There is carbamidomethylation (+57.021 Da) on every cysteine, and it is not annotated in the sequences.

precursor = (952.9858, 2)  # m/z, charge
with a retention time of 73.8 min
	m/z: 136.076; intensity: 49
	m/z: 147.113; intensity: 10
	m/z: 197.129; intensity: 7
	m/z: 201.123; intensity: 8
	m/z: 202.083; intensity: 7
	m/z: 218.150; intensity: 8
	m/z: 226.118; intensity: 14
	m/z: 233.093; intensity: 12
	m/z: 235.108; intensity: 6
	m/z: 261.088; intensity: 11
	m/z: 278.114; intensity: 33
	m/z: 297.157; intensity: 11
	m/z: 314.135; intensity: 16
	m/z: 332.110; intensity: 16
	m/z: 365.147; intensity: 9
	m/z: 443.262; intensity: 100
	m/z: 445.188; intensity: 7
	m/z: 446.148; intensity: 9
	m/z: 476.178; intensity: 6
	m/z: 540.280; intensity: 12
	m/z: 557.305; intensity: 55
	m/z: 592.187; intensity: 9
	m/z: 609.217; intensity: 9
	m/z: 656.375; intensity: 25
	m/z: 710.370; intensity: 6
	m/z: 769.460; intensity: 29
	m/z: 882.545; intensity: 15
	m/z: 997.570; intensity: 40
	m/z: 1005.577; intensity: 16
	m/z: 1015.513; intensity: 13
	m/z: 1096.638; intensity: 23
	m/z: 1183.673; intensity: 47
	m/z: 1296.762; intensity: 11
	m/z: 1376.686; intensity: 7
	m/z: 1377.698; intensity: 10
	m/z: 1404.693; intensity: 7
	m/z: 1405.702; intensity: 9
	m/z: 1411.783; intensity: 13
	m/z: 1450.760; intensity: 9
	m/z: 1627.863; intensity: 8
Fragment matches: 147.113 [y1], 218.150 [y2], 443.262 [y4], 557.305 [y5], 656.375 [y6], 769.460 [y7], 882.545 [y8], 997.570 [y9], 1096.638 [y10], 1183.673 [y11], 1296.762 [y12], 1411.783 [y13], 1627.863 [y15], 278.114 [b2], 365.147 [b3], 609.217 [b5], 201.123 [y2-NH3], 540.280 [y5-NH3], 261.088 [b2-NH3], 476.178 [b4-H2O], 592.187 [b5-NH3], 202.083 [internal NS], 226.118 [internal PQ], 297.157 [internal PQA], 332.110 [internal SED], 136.076 [immonium Y]
Best candidate: YNSEDLSVDILVNPQAK
Reliability: 99%
Modifications: none | Molecular formula: C83H133N21O30 | Explained intensity: 81% | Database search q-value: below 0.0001 | From protein: Microtubule-associated protein futsch (DPMN_103399, A0A9D4H9P8) | Position in protein: 49-65

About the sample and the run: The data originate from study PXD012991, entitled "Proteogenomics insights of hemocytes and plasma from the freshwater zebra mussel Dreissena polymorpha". Sample species: Dreissena polymorpha. The peptides result from digestion with trypsin. Tandem mass spectra were obtained on Q Exactive.